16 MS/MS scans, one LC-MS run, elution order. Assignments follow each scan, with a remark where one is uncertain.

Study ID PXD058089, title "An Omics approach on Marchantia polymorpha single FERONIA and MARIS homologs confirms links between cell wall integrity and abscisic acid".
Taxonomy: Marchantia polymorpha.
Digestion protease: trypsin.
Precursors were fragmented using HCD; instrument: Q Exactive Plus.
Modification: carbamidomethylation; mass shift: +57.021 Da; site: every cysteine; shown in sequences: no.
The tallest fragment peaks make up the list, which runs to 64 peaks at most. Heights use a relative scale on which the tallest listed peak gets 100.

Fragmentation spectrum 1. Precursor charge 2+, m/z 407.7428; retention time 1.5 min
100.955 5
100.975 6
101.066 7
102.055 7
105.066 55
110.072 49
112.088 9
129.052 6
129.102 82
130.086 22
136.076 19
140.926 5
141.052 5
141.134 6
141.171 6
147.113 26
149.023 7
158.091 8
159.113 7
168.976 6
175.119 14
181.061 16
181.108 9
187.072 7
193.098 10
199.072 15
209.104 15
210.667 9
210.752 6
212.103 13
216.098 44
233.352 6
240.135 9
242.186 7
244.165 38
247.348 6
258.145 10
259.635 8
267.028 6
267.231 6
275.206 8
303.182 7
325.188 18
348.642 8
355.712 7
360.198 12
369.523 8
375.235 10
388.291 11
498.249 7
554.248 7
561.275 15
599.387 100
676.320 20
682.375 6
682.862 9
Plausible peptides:
* SQPNLKK 0.35
* something unlisted 0.65
Identified fragments:
100.955 5 ?
100.975 6 ?
101.066 7 ?
102.055 7 ?
105.066 55 ?
110.072 49 ?
112.088 9 ?
129.052 6 ?
129.102 82 y1-H2O
130.086 22 y1-NH3
136.076 19 ?
140.926 5 ?
141.052 5 ?
141.134 6 ?
141.171 6 ?
147.113 26 y1
149.023 7 ?
158.091 8 ?
159.113 7 ?
168.976 6 ?
175.119 14 ?
181.061 16 ?
181.108 9 ?
187.072 7 ?
193.098 10 ?
199.072 15 b2-NH3
209.104 15 ?
210.667 9 ?
210.752 6 ?
212.103 13 ?
216.098 44 b2
233.352 6 ?
240.135 9 ?
242.186 7 ?
244.165 38 ?
247.348 6 ?
258.145 10 ?
259.635 8 ?
267.028 6 ?
267.231 6 ?
275.206 8 y2
303.182 7 ?
325.188 18 PNL internal
348.642 8 ?
355.712 7 y6-NH3²⁺
360.198 12 ?
369.523 8 ?
375.235 10 ?
388.291 11 y3
498.249 7 ?
554.248 7 ?
561.275 15 ?
599.387 100 y5
676.320 20 ?
682.375 6 ?
682.862 9 ?

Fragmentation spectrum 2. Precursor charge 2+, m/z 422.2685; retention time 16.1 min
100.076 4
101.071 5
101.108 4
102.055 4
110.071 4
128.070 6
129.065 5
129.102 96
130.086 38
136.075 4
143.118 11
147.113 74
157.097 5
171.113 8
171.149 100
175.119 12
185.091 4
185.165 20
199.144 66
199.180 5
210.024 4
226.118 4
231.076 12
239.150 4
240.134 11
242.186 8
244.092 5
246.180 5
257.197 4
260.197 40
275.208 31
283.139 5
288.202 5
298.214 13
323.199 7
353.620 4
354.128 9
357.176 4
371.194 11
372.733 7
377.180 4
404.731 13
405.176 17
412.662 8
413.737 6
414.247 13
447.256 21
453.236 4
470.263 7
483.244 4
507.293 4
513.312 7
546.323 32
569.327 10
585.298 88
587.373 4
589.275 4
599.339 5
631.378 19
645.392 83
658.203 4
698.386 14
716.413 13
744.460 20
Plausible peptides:
* VIDQLKK 0.40
* something unlisted 0.60
Identified fragments:
100.076 4 ?
101.071 5 imm. Q
101.108 4 imm. K
102.055 4 ?
110.071 4 ?
128.070 6 ?
129.065 5 ?
129.102 96 y1-H2O
130.086 38 y1-NH3
136.075 4 ?
143.118 11 ?
147.113 74 y1
157.097 5 ?
171.113 8 ?
171.149 100 ?
175.119 12 ?
185.091 4 ?
185.165 20 a2
199.144 66 ?
199.180 5 ?
210.024 4 ?
226.118 4 ?
231.076 12 ?
239.150 4 ?
240.134 11 ?
242.186 8 ?
244.092 5 ?
246.180 5 ?
257.197 4 y2-H2O
260.197 40 ?
275.208 31 y2
283.139 5 ?
288.202 5 ?
298.214 13 ?
323.199 7 ?
353.620 4 ?
354.128 9 ?
357.176 4 IDQ internal
371.194 11 ?
372.733 7 y6²⁺
377.180 4 ?
404.731 13 ?
405.176 17 ?
412.662 8 ?
413.737 6 ?
414.247 13 ?
447.256 21 ?
453.236 4 ?
470.263 7 IDQL internal
483.244 4 ?
507.293 4 ?
513.312 7 ?
546.323 32 ?
569.327 10 b5
585.298 88 ?
587.373 4 ?
589.275 4 ?
599.339 5 ?
631.378 19 y5
645.392 83 ?
658.203 4 ?
698.386 14 ?
716.413 13 ?
744.460 20 y6

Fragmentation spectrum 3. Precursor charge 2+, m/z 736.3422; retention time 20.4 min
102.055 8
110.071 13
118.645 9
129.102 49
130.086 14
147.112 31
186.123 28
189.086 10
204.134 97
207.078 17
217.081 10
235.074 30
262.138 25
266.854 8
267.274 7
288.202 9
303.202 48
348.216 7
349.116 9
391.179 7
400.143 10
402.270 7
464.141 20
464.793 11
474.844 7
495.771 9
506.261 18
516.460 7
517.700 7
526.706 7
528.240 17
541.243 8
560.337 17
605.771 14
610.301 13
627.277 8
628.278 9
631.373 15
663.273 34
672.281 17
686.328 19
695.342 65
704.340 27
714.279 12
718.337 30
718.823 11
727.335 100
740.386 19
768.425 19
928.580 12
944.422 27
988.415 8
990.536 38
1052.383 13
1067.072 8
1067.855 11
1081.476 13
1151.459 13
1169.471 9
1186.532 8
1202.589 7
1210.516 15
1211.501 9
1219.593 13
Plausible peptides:
* SEEDLRVDHEDK 0.45
* something unlisted 0.55
Identified fragments:
102.055 8 imm. E
110.071 13 imm. H
118.645 9 ?
129.102 49 y1-H2O
130.086 14 y1-NH3
147.112 31 y1
186.123 28 ?
189.086 10 a2
204.134 97 ?
207.078 17 ?
217.081 10 b2
235.074 30 ?
262.138 25 y2
266.854 8 ?
267.274 7 ?
288.202 9 ?
303.202 48 ?
348.216 7 ?
349.116 9 ?
391.179 7 y3
400.143 10 ?
402.270 7 ?
464.141 20 ?
464.793 11 ?
474.844 7 ?
495.771 9 ?
506.261 18 y8²⁺
516.460 7 ?
517.700 7 ?
526.706 7 ?
528.240 17 y4
541.243 8 b9²⁺
560.337 17 ?
605.771 14 b10²⁺
610.301 13 ?
627.277 8 ?
628.278 9 ?
631.373 15 ?
663.273 34 b11²⁺
672.281 17 ?
686.328 19 ?
695.342 65 ?
704.340 27 ?
714.279 12 ?
718.337 30 ?
718.823 11 ?
727.335 100 precursor-H2O²⁺
740.386 19 ?
768.425 19 ?
928.580 12 ?
944.422 27 b8
988.415 8 ?
990.536 38 ?
1052.383 13 ?
1067.072 8 ?
1067.855 11 ?
1081.476 13 b9
1151.459 13 ?
1169.471 9 ?
1186.532 8 ?
1202.589 7 ?
1210.516 15 b10
1211.501 9 ?
1219.593 13 ?

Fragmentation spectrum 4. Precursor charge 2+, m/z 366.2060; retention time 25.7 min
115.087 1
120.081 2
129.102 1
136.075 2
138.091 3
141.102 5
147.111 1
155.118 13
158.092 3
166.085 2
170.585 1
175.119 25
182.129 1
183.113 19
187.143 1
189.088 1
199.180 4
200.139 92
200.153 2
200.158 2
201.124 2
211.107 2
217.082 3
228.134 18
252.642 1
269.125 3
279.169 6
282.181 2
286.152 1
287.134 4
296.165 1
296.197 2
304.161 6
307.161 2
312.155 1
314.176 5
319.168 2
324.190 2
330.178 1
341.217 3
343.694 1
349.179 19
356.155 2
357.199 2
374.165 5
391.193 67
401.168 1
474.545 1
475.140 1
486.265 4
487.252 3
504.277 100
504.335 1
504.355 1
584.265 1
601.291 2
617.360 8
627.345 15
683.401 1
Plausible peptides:
* AVGISER 0.35
* something unlisted 0.65
Identified fragments:
115.087 1 ?
120.081 2 ?
129.102 1 ?
136.075 2 ?
138.091 3 ?
141.102 5 ?
147.111 1 ?
155.118 13 ?
158.092 3 y1-NH3
166.085 2 ?
170.585 1 ?
175.119 25 y1
182.129 1 ?
183.113 19 IS-H2O internal
187.143 1 ?
189.088 1 SE-CO internal
199.180 4 ?
200.139 92 a3
200.153 2 ?
200.158 2 ?
201.124 2 IS internal
211.107 2 ?
217.082 3 SE internal
228.134 18 b3
252.642 1 y4²⁺
269.125 3 ?
279.169 6 ?
282.181 2 ?
286.152 1 y2-H2O
287.134 4 y2-NH3
296.165 1 ?
296.197 2 ?
304.161 6 y2
307.161 2 ?
312.155 1 ?
314.176 5 ?
319.168 2 ?
324.190 2 ?
330.178 1 ?
341.217 3 b4
343.694 1 ?
349.179 19 ?
356.155 2 ?
357.199 2 precursor-H2O²⁺
374.165 5 y3-NH3
391.193 67 y3
401.168 1 ?
474.545 1 ?
475.140 1 ?
486.265 4 y4-H2O
487.252 3 y4-NH3
504.277 100 y4
504.335 1 ?
504.355 1 ?
584.265 1 ?
601.291 2 ?
617.360 8 ?
627.345 15 ?
683.401 1 ?

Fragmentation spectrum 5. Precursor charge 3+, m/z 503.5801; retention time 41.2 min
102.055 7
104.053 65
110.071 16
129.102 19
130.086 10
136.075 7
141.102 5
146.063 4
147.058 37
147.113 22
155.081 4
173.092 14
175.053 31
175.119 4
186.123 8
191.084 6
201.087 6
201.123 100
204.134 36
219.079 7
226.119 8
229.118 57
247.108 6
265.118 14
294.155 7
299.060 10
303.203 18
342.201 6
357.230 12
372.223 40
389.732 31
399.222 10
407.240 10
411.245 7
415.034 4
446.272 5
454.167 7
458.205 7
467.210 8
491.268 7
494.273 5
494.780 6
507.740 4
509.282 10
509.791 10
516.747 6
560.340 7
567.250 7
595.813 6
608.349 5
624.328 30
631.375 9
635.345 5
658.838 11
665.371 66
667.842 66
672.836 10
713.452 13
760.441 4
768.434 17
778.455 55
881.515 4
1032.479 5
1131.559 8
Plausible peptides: not identified
Several fragments fit a peptide of similar m/z: DLLGVHPQK/2 at m/z 503.79, with y1 (147.113), b2 (229.118), b3 (342.201), y3 (372.223), b4 (399.222), y4 (509.282), y5 (608.349), y6 (665.371), y7 (778.455)

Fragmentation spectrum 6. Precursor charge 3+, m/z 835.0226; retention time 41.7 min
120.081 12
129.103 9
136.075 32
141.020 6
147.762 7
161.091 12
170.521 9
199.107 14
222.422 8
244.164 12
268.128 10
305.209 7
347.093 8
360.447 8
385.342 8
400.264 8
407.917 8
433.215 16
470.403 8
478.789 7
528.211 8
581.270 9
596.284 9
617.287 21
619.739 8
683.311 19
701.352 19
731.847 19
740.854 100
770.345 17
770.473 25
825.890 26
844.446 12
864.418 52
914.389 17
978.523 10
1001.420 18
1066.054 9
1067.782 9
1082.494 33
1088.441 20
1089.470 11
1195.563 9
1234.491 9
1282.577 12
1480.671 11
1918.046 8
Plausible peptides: none found

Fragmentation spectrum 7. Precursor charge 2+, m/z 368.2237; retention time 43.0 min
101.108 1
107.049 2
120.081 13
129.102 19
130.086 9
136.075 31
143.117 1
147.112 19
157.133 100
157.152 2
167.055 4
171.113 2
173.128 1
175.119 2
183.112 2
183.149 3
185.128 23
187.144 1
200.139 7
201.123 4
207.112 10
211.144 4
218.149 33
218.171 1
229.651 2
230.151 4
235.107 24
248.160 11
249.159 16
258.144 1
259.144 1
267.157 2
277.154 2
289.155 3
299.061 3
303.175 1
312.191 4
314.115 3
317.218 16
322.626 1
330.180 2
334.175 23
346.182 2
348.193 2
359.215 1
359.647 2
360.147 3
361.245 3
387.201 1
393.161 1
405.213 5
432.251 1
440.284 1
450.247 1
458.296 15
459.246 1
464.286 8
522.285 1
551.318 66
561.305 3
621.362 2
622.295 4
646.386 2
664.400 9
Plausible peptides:
* ALSFVAK 0.95
Elemental formula: C35H58N8O9; Cleavages seen: 6 of 6; Residues whose order the peaks leave open: none
Identified fragments:
101.108 1 imm. K
107.049 2 ?
120.081 13 imm. F
129.102 19 y1-H2O
130.086 9 y1-NH3
136.075 31 ?
143.117 1 VA-CO internal
147.112 19 y1
157.133 100 a2
157.152 2 ?
167.055 4 ?
171.113 2 VA internal
173.128 1 ?
175.119 2 ?
183.112 2 ?
183.149 3 ?
185.128 23 b2
187.144 1 ?
200.139 7 y2-H2O
201.123 4 y2-NH3
207.112 10 SF-CO internal
211.144 4 ?
218.149 33 y2
218.171 1 ?
229.651 2 ?
230.151 4 ?
235.107 24 SF internal
248.160 11 ?
249.159 16 ?
258.144 1 ?
259.144 1 ?
267.157 2 y5-H2O²⁺
277.154 2 ?
289.155 3 ?
299.061 3 ?
303.175 1 ?
312.191 4 ?
314.115 3 ?
317.218 16 y3
322.626 1 ?
330.180 2 LSF-H2O internal
334.175 23 SFV internal
346.182 2 ?
348.193 2 LSF internal
359.215 1 precursor-H2O²⁺
359.647 2 ?
360.147 3 ?
361.245 3 ?
387.201 1 ?
393.161 1 ?
405.213 5 SFVA internal
432.251 1 ?
440.284 1 ?
450.247 1 ?
458.296 15 ?
459.246 1 ?
464.286 8 y4
522.285 1 ?
551.318 66 y5
561.305 3 ?
621.362 2 ?
622.295 4 ?
646.386 2 y6-H2O
664.400 9 y6

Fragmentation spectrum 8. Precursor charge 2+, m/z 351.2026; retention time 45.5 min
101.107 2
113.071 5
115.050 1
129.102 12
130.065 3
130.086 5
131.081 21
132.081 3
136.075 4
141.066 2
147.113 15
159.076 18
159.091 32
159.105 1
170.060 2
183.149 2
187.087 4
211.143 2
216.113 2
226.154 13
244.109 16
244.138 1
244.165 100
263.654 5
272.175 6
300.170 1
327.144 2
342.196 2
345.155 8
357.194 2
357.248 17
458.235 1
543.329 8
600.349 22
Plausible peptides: not identified

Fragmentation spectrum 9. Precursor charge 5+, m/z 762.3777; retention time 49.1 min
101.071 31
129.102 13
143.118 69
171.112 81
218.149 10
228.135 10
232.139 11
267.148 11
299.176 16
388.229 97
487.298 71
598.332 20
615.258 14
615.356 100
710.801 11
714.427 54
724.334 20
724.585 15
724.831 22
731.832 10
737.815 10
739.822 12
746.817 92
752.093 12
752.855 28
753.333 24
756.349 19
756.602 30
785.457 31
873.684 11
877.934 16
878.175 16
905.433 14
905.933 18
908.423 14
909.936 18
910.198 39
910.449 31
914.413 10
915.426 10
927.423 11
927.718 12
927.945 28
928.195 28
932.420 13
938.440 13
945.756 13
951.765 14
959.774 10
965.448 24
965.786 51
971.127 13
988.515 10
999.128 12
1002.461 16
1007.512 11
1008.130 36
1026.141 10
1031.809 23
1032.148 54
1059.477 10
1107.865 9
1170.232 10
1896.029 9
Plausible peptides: not identified

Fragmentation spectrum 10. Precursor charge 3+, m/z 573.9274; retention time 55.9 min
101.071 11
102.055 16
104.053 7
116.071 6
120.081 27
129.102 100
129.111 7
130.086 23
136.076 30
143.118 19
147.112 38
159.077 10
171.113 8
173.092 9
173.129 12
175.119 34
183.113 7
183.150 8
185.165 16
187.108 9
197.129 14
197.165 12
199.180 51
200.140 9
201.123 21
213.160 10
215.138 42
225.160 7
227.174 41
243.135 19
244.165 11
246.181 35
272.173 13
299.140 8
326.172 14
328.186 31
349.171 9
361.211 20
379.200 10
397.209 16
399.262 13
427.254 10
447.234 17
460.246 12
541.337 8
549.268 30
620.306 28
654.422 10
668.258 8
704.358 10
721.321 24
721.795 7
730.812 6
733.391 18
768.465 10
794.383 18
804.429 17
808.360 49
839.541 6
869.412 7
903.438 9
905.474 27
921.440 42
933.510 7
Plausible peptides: no reliable match

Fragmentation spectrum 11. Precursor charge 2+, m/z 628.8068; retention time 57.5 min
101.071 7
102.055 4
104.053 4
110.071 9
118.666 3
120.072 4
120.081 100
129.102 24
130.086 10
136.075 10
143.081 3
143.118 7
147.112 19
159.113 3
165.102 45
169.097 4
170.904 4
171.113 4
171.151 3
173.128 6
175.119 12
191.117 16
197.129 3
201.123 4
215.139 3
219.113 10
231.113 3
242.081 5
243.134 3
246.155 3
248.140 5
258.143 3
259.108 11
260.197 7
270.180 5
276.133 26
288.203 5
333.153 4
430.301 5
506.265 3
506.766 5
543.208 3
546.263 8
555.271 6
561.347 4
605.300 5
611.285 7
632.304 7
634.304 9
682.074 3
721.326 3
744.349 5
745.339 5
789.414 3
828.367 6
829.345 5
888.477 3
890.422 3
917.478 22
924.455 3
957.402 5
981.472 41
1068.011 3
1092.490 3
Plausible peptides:
* FQGSEM(ox)MGIIK 0.75
* FQGSEMM(ox)GIIK 0.05
* something unlisted 0.20
Identified fragments, assuming the first:
101.071 7 imm. Q
102.055 4 imm. E
104.053 4 imm. M
110.071 9 ?
118.666 3 ?
120.072 4 ?
120.081 100 imm. F
129.102 24 y1-H2O
130.086 10 y1-NH3
136.075 10 ?
143.081 3 ?
143.118 7 GI-CO internal
147.112 19 y1
159.113 3 ?
165.102 45 ?
169.097 4 ?
170.904 4 ?
171.113 4 GI internal
171.151 3 ?
173.128 6 ?
175.119 12 ?
191.117 16 ?
197.129 3 ?
201.123 4 ?
215.139 3 ?
219.113 10 ?
231.113 3 ?
242.081 5 ?
243.134 3 ?
246.155 3 ?
248.140 5 a2
258.143 3 ?
259.108 11 b2-NH3
260.197 7 y2
270.180 5 ?
276.133 26 b2
288.203 5 ?
333.153 4 b3
430.301 5 y4
506.265 3 ?
506.766 5 ?
543.208 3 ?
546.263 8 y10-H2O²⁺
555.271 6 y10²⁺
561.347 4 y5
605.300 5 ?
611.285 7 ?
632.304 7 ?
634.304 9 ?
682.074 3 ?
721.326 3 ?
744.349 5 ?
745.339 5 ?
789.414 3 ?
828.367 6 ?
829.345 5 ?
888.477 3 ?
890.422 3 ?
917.478 22 y9-CH4SO
924.455 3 y8
957.402 5 ?
981.472 41 y9
1068.011 3 ?
1092.490 3 b10-H2O

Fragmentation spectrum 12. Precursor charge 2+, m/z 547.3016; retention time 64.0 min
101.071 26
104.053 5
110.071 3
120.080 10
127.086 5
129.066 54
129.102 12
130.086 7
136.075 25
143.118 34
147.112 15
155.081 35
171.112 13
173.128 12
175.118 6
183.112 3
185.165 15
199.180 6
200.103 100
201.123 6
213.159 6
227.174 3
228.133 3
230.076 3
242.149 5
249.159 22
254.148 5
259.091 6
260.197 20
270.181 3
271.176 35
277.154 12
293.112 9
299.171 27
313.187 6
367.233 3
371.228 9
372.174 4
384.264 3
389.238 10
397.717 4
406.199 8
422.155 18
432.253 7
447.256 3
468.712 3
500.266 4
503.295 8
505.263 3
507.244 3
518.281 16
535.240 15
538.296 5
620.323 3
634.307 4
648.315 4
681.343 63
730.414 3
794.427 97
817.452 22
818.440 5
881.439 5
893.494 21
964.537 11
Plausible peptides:
* GAAVIYEELK as its M+1 isotope 0.90
Elemental formula: C50H81N11O16; Cleavages seen: 8 of 9; Residues whose order the peaks leave open: G1-A2
Identified fragments:
101.071 26 a2
104.053 5 ?
110.071 3 ?
120.080 10 ?
127.086 5 ?
129.066 54 b2
129.102 12 y1-H2O
130.086 7 y1-NH3
136.075 25 imm. Y
143.118 34 AV-CO internal
147.112 15 y1
155.081 35 ?
171.112 13 AV internal
173.128 12 ?
175.118 6 ?
183.112 3 ?
185.165 15 VI-CO internal
199.180 6 ?
200.103 100 b3
201.123 6 ?
213.159 6 VI internal
227.174 3 ?
228.133 3 ?
230.076 3 ?
242.149 5 AAV internal
249.159 22 IY-CO internal
254.148 5 ?
259.091 6 EE internal
260.197 20 y2
270.181 3 ?
271.176 35 a4
277.154 12 IY internal
293.112 9 YE internal
299.171 27 b4
313.187 6 ?
367.233 3 ?
371.228 9 y3-H2O
372.174 4 EEL internal
384.264 3 ?
389.238 10 y3
397.717 4 y6²⁺
406.199 8 IYE internal
422.155 18 YEE internal
432.253 7 ?
447.256 3 y7²⁺
468.712 3 ?
500.266 4 y4-H2O
503.295 8 ?
505.263 3 VIYE internal
507.244 3 ?
518.281 16 y4
535.240 15 IYEE internal
538.296 5 ?
620.323 3 ?
634.307 4 ?
648.315 4 ?
681.343 63 y5
730.414 3 ?
794.427 97 y6
817.452 22 ?
818.440 5 ?
881.439 5 ?
893.494 21 y7
964.537 11 y8

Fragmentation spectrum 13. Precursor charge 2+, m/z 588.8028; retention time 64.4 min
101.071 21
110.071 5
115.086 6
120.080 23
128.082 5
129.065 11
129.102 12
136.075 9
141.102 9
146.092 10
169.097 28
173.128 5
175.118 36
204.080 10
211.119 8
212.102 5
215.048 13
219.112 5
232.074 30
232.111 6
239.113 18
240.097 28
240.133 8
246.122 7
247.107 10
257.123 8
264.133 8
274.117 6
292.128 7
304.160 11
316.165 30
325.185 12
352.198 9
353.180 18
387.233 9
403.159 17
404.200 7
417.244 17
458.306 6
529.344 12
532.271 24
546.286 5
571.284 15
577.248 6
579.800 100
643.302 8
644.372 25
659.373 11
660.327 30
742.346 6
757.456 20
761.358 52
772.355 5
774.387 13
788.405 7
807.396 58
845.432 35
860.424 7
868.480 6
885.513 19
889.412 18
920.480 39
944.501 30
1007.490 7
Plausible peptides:
* QQIFQDLER 0.99
Elemental formula: C51H81N15O17; Cleavages seen: 7 of 8; Residues whose order the peaks leave open: none
Identified fragments:
101.071 21 a1
110.071 5 ?
115.086 6 ?
120.080 23 imm. F
128.082 5 ?
129.065 11 ?
129.102 12 ?
136.075 9 ?
141.102 9 ?
146.092 10 ?
169.097 28 ?
173.128 5 ?
175.118 36 y1
204.080 10 ?
211.119 8 ?
212.102 5 ?
215.048 13 ?
219.112 5 ?
232.074 30 ?
232.111 6 ?
239.113 18 b2-H2O
240.097 28 b2-NH3
240.133 8 ?
246.122 7 ?
247.107 10 ?
257.123 8 b2
264.133 8 ?
274.117 6 ?
292.128 7 ?
304.160 11 y2
316.165 30 ?
325.185 12 ?
352.198 9 b3-H2O
353.180 18 b3-NH3
387.233 9 ?
403.159 17 ?
404.200 7 y6²⁺
417.244 17 y3
458.306 6 ?
529.344 12 ?
532.271 24 y4
546.286 5 ?
571.284 15 ?
577.248 6 ?
579.800 100 precursor-H2O²⁺
643.302 8 y5-NH3
644.372 25 ?
659.373 11 ?
660.327 30 y5
742.346 6 b6-H2O
757.456 20 ?
761.358 52 ?
772.355 5 ?
774.387 13 ?
788.405 7 ?
807.396 58 y6
845.432 35 ?
860.424 7 ?
868.480 6 ?
885.513 19 ?
889.412 18 ?
920.480 39 y7
944.501 30 ?
1007.490 7 ?

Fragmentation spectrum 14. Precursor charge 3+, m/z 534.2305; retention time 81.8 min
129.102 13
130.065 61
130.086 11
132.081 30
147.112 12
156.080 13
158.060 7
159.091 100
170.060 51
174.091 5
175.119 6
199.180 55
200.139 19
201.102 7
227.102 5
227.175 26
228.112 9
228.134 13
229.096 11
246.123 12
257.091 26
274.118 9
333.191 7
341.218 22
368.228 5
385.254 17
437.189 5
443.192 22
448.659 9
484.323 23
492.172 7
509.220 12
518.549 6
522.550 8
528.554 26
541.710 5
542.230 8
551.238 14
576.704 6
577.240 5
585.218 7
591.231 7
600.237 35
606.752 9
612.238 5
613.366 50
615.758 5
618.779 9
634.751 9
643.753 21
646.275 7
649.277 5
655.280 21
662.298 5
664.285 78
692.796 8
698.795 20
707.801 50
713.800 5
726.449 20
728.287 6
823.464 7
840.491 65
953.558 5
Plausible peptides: not identified
Several fragments fit a peptide of similar m/z: LLNIEVPLR/2 at m/z 533.84, with y1 (175.119), b2 (227.175), b3 (341.218), y3 (385.254), y4 (484.323), y5 (613.366), y6 (726.449), y7 (840.491)

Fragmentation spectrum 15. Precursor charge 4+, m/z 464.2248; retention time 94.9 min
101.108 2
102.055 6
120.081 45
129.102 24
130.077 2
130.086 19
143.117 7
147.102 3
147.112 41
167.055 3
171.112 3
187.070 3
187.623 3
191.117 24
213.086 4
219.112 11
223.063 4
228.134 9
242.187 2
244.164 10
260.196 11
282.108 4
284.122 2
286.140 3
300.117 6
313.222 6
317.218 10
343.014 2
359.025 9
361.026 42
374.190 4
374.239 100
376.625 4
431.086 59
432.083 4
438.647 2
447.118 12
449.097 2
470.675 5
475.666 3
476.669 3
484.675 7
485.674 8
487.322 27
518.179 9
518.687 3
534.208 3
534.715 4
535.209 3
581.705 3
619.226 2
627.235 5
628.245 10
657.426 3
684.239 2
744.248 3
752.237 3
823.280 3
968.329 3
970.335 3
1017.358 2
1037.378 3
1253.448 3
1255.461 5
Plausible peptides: unidentified

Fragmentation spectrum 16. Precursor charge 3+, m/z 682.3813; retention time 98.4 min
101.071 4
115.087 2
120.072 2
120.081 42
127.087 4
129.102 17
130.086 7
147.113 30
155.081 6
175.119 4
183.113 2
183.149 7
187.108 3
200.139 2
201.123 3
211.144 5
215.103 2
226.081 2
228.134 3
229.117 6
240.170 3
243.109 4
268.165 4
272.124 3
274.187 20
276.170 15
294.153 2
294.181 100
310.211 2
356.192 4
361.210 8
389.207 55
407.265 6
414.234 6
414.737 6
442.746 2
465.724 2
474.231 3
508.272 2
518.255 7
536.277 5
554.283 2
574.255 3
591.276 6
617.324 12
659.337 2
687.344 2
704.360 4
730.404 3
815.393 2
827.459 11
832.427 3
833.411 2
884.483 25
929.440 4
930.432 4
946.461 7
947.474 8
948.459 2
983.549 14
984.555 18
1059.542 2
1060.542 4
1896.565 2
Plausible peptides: none found